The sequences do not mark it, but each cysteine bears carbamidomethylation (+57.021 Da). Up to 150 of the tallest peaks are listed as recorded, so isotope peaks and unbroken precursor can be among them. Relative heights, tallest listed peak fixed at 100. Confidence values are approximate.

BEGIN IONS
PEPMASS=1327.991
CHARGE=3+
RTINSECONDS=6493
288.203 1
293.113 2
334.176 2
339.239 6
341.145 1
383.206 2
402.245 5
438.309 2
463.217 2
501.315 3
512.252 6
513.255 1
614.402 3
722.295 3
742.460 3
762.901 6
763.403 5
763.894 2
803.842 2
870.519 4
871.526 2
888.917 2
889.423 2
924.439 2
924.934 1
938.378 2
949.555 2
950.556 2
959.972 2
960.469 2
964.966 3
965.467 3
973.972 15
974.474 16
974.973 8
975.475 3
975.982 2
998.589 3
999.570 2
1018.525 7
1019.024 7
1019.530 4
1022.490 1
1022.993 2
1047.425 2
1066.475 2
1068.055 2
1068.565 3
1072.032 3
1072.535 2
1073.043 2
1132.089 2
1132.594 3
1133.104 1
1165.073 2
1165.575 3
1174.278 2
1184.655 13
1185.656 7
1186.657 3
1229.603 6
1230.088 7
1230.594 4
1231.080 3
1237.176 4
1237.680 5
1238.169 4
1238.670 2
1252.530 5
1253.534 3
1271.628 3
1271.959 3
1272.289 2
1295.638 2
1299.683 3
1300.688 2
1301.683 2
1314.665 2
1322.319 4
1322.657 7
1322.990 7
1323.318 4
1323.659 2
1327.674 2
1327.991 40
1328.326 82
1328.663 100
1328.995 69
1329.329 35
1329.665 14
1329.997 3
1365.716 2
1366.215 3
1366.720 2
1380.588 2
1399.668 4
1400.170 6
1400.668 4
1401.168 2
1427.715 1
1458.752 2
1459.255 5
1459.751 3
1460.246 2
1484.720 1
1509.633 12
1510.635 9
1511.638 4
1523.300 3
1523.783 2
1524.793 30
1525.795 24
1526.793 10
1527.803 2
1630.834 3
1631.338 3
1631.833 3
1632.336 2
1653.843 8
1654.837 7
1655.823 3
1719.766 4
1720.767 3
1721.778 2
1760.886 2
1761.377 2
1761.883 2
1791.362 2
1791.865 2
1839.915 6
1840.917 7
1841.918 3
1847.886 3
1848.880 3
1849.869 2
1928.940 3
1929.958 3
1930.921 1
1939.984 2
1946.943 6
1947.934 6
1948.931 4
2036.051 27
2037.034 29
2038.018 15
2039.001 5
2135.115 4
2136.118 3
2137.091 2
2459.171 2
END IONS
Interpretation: VAYEGSDSEKGEGAEPLKVPVWEPQDWQQQLVNIR - very high
Modifications: none | Calculated monoisotopic mass: 3980.9545 Da | Explained intensity: 81% | Cleavages seen: 26 of 34 | Neutral mass: 3980.951 Da | Stretches of unproven order: V1-Y3, G5-D7, S8-E9, G11-E12, G13-A14, I34-R35
Fragment annotation: y2 (288.203), int YE (293.113), b3 (334.176), int PLK (339.239), int PQD (341.145), int PVW (383.206), y3 (402.245), int PLKV (438.309), b4 (463.217), y4 (501.315), int PVWE (512.252), int PVWE M+1 (513.255), y5 (614.402), b7 (722.295), y6 (742.460), y12(2+) (762.901), y12(2+) M+1 (763.403), b16(2+) (803.842), y7 (870.519), y7 M+1 (871.526), b18(2+) (924.439), b18(2+) M+1 (924.934), b9 (938.378), b19-H2O(2+) (964.966), b19-H2O(2+) M+1 (965.467), b19(2+) (973.972), b19(2+) M+1 (974.474), b19(2+) M+2 (974.973), b19(2+) M+3 (975.475), y8 (998.589), y16(2+) (1018.525), y16(2+) M+1 (1019.024), y16(2+) M+2 (1019.530), b20(2+) (1022.490), b20(2+) M+1 (1022.993), b10 (1066.475), y17(2+) (1068.055), y17(2+) M+1 (1068.565), b21(2+) (1072.032), b21(2+) M+1 (1072.535), b21(2+) M+2 (1073.043), y18(2+) (1132.089), y18(2+) M+1 (1132.594), y18(2+) M+2 (1133.104), b22(2+) (1165.073), b22(2+) M+1 (1165.575), y9 (1184.655), y9 M+1 (1185.656), y9 M+2 (1186.657), b23(2+) (1229.603), y20(2+) (1237.176), y20(2+) M+1 (1237.680), b12 (1252.530), b12 M+1 (1253.534), y10 (1299.683), y10 M+1 (1300.688), y21(2+) (1301.683), parent-NH3(3+) (1322.319), parent-NH3(3+) M+1 (1322.657), parent-NH3(3+) M+2 (1322.990), parent-NH3(3+) M+3 (1323.318), parent(3+) (1327.991), parent(3+) M+1 (1328.326), parent(3+) M+2 (1328.663), parent(3+) M+3 (1328.995), y23(2+) (1365.716), y23(2+) M+1 (1366.215), y23(2+) M+2 (1366.720), b14 (1380.588), b26(2+) (1399.668), b26(2+) M+1 (1400.170), b26(2+) M+2 (1400.668), b26(2+) M+3 (1401.168), y11 (1427.715), y25(2+) (1458.752), y25(2+) M+1 (1459.255), y25(2+) M+2 (1459.751), y25(2+) M+3 (1460.246), b15 (1509.633), b15 M+1 (1510.635), b15 M+2 (1511.638), y12 (1524.793), y12 M+1 (1525.795), y12 M+2 (1526.793), y12 M+3 (1527.803), y28(2+) (1630.834), y28(2+) M+1 (1631.338), y28(2+) M+2 (1631.833), y28(2+) M+3 (1632.336), y13 (1653.843), y13 M+1 (1654.837), b17 (1719.766), b17 M+1 (1720.767), b17 M+2 (1721.778), y14 (1839.915), y14 M+1 (1840.917), y14 M+2 (1841.918), b18 (1847.886), b18 M+1 (1848.880), b18 M+2 (1849.869), b19-H2O (1928.940), b19-H2O M+1 (1929.958), b19 (1946.943), b19 M+1 (1947.934), b19 M+2 (1948.931), y16 (2036.051), y17 (2135.115), y17 M+1 (2136.118)

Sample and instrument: In terms of species, the sample is from Homo sapiens. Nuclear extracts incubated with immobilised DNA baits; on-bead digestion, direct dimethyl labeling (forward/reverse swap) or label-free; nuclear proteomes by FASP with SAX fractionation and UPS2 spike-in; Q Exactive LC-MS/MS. Sample details: treatment: SP1 motif DNA; method: label-free. Enzyme used for proteolysis: trypsin. The spectra were recorded with HCD fragmentation.